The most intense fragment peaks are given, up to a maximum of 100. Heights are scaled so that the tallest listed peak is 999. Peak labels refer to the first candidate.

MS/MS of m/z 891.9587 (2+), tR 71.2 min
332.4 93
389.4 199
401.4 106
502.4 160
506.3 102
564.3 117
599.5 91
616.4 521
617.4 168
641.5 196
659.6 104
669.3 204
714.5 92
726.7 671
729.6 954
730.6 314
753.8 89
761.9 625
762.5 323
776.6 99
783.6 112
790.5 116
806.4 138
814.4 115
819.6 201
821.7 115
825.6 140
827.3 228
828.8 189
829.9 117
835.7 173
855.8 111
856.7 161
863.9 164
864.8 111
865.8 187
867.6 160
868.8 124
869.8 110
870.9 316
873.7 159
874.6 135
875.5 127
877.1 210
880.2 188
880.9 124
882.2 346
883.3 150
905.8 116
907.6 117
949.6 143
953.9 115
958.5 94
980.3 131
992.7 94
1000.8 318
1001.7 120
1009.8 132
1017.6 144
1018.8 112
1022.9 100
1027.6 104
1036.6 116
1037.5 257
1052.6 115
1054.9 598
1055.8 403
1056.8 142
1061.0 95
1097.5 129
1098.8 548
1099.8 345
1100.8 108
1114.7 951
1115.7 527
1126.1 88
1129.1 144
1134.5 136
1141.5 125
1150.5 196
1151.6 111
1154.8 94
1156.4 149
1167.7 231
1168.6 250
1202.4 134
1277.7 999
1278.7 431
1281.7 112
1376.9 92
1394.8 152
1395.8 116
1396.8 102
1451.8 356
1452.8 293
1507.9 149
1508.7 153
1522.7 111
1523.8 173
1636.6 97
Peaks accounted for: 332.4 = b3 | 389.4 = y3 | 502.4 = y4 | 506.3 = b4 | 616.4 = y5 | 617.4 = y5 isotope | 641.5 = a5 | 669.3 = b5 | 726.7 = y12²⁺ | 729.6 = y6 | 730.6 = y6 isotope | 761.9 = y13²⁺ | 835.7 = y14²⁺ | 867.6 = y8-H2O | 1000.8 = y9 | 1001.7 = y9 isotope | 1036.6 = b9-H2O | 1037.5 = b9-NH3 | 1114.7 = y10 | 1115.7 = y10 isotope | 1167.7 = b10 | 1277.7 = y11 | 1278.7 = y11 isotope | 1281.7 = b11 | 1394.8 = b12 | 1395.8 = b12 isotope | 1451.8 = y12 | 1452.8 = y12 isotope | 1507.9 = b13 | 1508.7 = b13 isotope | 1522.7 = y13
Best match: LFAC(pam)YNDGVINLLEK (0.90)
Monoisotopic mass: 1781.9022 Da
Bond coverage: 11 of 14
Protein match: Clathrin coat assembly protein AP180 (Snap91, Q61548)
Location: 207-221

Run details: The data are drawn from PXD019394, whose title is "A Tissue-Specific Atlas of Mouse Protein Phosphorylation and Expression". Sample from Mus musculus. Sample details: run type: fraction series; material: brain; extract: whole proteome, in-gel tryptic digest; fraction: 4. The digesting enzyme was trypsin. Instrument: LTQ Orbitrap (fragmentation by CID). Fragments were measured at unit resolution, so match them within 0.5 m/z.